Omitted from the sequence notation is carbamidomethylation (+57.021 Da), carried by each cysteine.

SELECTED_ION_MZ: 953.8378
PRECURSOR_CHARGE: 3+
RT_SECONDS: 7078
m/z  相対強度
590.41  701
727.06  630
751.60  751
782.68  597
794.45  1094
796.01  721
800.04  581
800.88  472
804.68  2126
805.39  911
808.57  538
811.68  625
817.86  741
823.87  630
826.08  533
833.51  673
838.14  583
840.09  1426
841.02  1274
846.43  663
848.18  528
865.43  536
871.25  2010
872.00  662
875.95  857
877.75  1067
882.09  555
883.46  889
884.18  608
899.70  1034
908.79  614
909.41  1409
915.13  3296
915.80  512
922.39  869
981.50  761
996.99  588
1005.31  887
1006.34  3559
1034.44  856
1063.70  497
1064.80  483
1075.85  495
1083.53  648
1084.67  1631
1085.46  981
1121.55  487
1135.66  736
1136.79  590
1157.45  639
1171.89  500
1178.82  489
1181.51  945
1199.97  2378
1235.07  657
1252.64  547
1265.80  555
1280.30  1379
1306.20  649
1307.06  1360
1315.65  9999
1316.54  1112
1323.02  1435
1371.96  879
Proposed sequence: DPLKVVRTGLVDASGVASLMGTTECAIV
ID confidence: 0.90
Modifications: only the fixed ones; Precursor error: +1.2 ppm; Cleavages seen: 11 of 27; Measured neutral mass: 2858.492 Da; Order not shown by the fragments: D1-R7, G9-V11, D12-V16, S18-L19, M20-G21, T23-E24, C25-A26
Fragment assignments: b16^2 804.68, b7 808.57, b17^2 840.09, b18^2 or y26^3 883.46, b8 909.41, b27^3 915.13, y9 981.50, b21^2 1034.44, b22^2 1084.67, b11 1178.82, y11 1181.51, b24^2 1199.97, y12 1252.64, b26^2 1315.65, b27^2 1371.96

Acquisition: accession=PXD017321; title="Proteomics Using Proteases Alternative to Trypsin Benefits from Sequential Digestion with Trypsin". Derived from Schizosaccharomyces pombe OY26. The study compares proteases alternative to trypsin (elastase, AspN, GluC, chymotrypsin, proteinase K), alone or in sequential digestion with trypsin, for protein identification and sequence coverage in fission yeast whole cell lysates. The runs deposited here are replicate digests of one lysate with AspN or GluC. Experimental condition: strain: oy26; material: whole cell lysate; extract: in-gel digest with AspN. The peptides come from proteins digested with Asp-N. Fragment spectra were generated by CID and measured on LTQ Orbitrap Elite. MS2 resolution: low (0.5 m/z tolerance).